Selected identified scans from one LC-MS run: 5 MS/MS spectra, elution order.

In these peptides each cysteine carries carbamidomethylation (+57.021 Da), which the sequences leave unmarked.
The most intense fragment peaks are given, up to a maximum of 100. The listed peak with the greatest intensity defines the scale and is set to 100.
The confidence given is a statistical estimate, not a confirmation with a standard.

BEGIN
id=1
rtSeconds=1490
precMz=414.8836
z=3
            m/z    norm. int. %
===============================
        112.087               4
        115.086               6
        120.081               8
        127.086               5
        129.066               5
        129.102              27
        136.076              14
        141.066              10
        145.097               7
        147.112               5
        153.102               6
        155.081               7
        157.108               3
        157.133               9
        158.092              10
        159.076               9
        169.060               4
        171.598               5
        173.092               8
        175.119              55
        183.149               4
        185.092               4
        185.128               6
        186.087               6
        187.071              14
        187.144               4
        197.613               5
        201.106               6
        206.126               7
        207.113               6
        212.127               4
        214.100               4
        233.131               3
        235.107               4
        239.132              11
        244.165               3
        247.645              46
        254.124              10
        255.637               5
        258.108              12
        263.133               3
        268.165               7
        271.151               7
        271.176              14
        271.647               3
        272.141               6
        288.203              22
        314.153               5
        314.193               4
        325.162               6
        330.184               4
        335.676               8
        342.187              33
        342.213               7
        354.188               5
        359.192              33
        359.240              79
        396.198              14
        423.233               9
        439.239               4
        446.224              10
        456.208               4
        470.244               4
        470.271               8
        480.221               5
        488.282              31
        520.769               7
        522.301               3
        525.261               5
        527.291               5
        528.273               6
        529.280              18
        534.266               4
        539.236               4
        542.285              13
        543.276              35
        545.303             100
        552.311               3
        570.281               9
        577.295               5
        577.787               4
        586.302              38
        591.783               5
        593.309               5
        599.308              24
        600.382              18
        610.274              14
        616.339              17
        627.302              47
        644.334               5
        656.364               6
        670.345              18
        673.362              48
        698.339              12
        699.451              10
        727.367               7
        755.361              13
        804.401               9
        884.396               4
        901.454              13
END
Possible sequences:
1. ANRPMGAGEALR (confidence 99%)
Ion assignments:
R-NH3 immonium: 112.087
internal-GA: 129.066
y(1)-H2O: 157.108
internal-AL-CO: 157.133
a(2): 158.092
internal-GE-CO: 159.076
b(2)-NH3: 169.060
b(3)++: 171.598
y(1): 175.119
internal-AL: 185.128
b(2): 186.087
internal-GE: 187.071
internal-AGE: 258.108
internal-NR: 271.151
y(2)-NH3: 271.176
y(2): 288.203
b(6)++: 314.153
a(3): 314.193
b(3)-NH3: 325.162
b(3): 342.187
y(3)-NH3: 342.213
y(3): 359.240
b(4): 439.239
y(4)-H2O: 470.271
y(4): 488.282
y(10)-NH3++: 520.769
y(5)-H2O: 527.291
y(5)-NH3: 528.273
y(10)++: 529.280
a(5): 542.285
y(5): 545.303
b(5): 570.281
y(11)-H2O++: 577.295
y(11)-NH3++: 577.787
y(11)++: 586.302
y(6)-NH3: 599.308
b(6)-NH3: 610.274
y(6): 616.339
b(6): 627.302
a(7): 670.345
y(7): 673.362
b(7): 698.339
a(8): 727.367
b(8): 755.361
y(8): 804.401
b(9): 884.396
y(9): 901.454

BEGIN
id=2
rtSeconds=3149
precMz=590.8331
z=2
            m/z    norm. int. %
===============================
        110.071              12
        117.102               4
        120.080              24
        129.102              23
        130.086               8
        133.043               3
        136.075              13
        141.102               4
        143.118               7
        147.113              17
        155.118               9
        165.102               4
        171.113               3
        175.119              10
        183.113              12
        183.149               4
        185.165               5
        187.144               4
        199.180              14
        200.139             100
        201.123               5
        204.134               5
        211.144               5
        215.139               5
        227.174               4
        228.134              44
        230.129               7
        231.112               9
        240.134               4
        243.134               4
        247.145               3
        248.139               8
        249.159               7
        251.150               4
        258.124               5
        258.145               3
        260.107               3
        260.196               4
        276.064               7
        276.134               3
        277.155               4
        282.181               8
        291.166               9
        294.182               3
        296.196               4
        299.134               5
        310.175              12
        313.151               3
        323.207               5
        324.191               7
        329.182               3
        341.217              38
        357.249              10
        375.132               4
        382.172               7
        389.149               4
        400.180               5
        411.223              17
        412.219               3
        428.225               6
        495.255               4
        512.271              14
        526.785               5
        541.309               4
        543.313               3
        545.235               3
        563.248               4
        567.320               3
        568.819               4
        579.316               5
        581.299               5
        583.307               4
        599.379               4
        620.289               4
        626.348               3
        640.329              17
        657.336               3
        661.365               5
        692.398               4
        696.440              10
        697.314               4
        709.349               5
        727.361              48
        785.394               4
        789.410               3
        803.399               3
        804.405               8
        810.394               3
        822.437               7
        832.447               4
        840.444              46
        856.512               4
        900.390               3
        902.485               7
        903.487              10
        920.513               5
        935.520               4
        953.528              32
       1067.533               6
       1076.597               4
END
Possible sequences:
1. NLLLSGATTYK (confidence 99%)
Ion assignments:
y(1)-H2O: 129.102
y(1)-NH3: 130.086
Y immonium: 136.075
y(1): 147.113
internal-LS-H2O: 183.113
internal-LL-CO: 199.180
a(2): 200.139
internal-LS: 201.123
internal-LL: 227.174
b(2): 228.134
internal-LSG-H2O: 240.134
internal-LSG: 258.145
y(2): 310.175
b(3)-H2O: 323.207
b(3)-NH3: 324.191
internal-LSGA: 329.182
b(3): 341.217
y(3): 411.223
y(4): 512.271
y(5): 583.307
y(6): 640.329
y(7)-H2O: 709.349
y(7): 727.361
y(8)-H2O: 822.437
y(8): 840.444
y(9)-H2O: 935.520
y(9): 953.528

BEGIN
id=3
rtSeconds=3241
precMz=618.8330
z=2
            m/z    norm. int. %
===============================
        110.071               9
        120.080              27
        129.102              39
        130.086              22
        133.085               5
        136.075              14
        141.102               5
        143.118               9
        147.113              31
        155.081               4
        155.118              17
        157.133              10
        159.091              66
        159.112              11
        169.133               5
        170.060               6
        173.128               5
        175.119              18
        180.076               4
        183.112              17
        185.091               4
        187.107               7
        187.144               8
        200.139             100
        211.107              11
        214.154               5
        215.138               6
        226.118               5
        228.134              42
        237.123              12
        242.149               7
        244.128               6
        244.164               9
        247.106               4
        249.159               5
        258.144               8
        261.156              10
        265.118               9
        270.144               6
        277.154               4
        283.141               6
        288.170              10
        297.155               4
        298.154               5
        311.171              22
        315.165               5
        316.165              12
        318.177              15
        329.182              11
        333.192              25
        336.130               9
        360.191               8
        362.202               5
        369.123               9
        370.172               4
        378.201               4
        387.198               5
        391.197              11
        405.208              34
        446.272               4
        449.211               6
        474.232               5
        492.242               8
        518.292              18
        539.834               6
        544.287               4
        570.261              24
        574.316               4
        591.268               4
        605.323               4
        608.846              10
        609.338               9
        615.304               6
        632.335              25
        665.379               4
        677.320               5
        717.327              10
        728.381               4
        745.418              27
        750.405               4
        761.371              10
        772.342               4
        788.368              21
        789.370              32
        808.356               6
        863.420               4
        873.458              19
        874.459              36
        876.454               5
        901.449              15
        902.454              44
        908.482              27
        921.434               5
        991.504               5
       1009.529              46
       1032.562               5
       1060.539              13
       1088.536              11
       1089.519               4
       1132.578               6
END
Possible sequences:
1. NLTYLNLSGNK (confidence 99%)
Ion assignments:
y(1)-H2O: 129.102
y(1)-NH3: 130.086
Y immonium: 136.075
y(1): 147.113
internal-LT-CO: 187.144
a(2): 200.139
b(2)-NH3: 211.107
internal-LT: 215.138
b(2): 228.134
internal-TY-CO: 237.123
y(2)-NH3: 244.128
internal-TY-H2O: 247.106
internal-YL-CO: 249.159
internal-LSG: 258.144
y(2): 261.156
internal-TY: 265.118
internal-YL: 277.154
internal-NLS-H2O: 297.155
b(3)-H2O: 311.171
internal-NLS: 315.165
y(3): 318.177
b(3): 329.182
internal-LTY-H2O: 360.191
internal-LTY: 378.201
y(4)-H2O: 387.198
internal-YLN: 391.197
y(4): 405.208
b(4)-H2O: 474.232
b(4): 492.242
y(5): 518.292
b(5): 605.323
y(6)-NH3: 615.304
y(6): 632.335
y(7): 745.418
b(8)-NH3: 902.454
y(8): 908.482
y(9): 1009.529

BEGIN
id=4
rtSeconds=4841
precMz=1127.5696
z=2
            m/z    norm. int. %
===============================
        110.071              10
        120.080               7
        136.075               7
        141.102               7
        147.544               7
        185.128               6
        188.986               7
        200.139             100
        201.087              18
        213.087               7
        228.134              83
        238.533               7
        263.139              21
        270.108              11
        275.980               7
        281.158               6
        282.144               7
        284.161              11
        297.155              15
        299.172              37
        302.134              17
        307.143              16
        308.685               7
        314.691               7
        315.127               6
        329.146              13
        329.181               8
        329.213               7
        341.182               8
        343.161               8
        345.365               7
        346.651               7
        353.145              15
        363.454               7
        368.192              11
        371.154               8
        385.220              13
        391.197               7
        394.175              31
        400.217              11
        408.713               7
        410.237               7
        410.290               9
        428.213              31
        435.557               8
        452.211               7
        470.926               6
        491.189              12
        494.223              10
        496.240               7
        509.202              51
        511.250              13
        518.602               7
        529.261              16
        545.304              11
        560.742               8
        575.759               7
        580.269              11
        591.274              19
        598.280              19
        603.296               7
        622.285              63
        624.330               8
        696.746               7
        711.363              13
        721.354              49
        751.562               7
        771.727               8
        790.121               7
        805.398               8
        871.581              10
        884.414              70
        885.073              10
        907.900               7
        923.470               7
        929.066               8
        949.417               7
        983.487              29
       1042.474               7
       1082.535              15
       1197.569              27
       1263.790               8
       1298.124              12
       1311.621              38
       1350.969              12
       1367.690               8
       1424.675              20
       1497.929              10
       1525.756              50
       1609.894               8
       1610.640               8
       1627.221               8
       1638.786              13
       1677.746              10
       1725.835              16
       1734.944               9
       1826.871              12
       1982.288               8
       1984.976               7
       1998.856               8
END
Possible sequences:
1. NIAETSITINDVVYVIDSCK (confidence 99%)
Ion assignments:
Y immonium: 136.075
internal-IA: 185.128
a(2): 200.139
internal-AE: 201.087
b(2): 228.134
internal-VY: 263.139
b(3)-H2O: 281.158
b(3)-NH3: 282.144
b(3): 299.172
internal-AET: 302.134
y(2): 307.143
internal-NDV: 329.146
internal-TIN: 329.181
internal-IND: 343.161
y(3): 394.175
a(4): 400.217
b(4): 428.213
y(4)-H2O: 491.189
y(4): 509.202
b(5)-H2O: 511.250
b(5): 529.261
b(6)-H2O: 598.280
y(5): 622.285
b(7)-H2O: 711.363
y(6): 721.354
y(7): 884.414
y(8): 983.487
y(10): 1197.569
y(11): 1311.621
y(13): 1525.756

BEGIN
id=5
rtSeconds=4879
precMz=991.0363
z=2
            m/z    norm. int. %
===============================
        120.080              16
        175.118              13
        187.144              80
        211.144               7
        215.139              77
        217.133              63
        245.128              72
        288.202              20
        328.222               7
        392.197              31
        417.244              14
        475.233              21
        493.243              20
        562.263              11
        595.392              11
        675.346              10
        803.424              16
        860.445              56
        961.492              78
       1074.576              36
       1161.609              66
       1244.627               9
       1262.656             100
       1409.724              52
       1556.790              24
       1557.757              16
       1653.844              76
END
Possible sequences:
1. TLLPFFTSLTGGSLEELR (confidence 99%)
Ion assignments:
F immonium: 120.080
y(1): 175.118
a(2): 187.144
internal-LP: 211.144
b(2): 215.139
internal-PF-CO: 217.133
internal-PF: 245.128
y(2): 288.202
b(3): 328.222
internal-PFF: 392.197
y(3): 417.244
internal-PFFT: 493.243
y(7): 803.424
y(8): 860.445
y(9): 961.492
y(10): 1074.576
y(11): 1161.609
y(12): 1262.656
y(13): 1409.724
y(14): 1556.790
y(15): 1653.844

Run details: In terms of species, the sample is from Homo sapiens. Sample conditions: clinical group: histologically normal; time: adult; material: B cells; extract: basic reversed-phase peptide fractionation; method: basic reversed-phase fractionation, LTQ Orbitrap Elite; fraction: 18. Spectra were acquired by HCD fragmentation.